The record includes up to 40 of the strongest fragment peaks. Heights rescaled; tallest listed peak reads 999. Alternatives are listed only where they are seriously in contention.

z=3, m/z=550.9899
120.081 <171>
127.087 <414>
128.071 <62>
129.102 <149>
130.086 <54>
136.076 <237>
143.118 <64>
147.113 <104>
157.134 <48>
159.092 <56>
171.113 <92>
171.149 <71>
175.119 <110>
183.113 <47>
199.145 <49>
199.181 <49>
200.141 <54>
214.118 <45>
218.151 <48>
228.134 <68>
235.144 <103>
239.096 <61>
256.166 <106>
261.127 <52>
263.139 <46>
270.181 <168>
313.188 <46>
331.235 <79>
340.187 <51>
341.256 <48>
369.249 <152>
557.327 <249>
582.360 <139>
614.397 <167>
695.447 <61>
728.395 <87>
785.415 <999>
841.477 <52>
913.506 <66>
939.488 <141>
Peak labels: no assignments
Potential peptides: none found
Neutral mass: 1649.948 Da

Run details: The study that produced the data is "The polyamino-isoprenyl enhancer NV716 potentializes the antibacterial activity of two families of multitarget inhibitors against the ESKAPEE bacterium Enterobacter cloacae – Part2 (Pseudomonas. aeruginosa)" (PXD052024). Sample source (organism): Pseudomonas aeruginosa BWHPSA046. Target proteins of the cyclophostin/cyclipostin analog inhibitor probe CyC32yne were captured from a total lysate of Pseudomonas aeruginosa PAO1 by click-chemistry activity-based protein profiling. Probe-treated lysate was compared with a DMSO control lysate by label-free proteomics. The protease here was trypsin. MS instrument: Q Exactive Plus. Processing: isotope clusters collapsed and converted to charge 1; other peaks left as measured.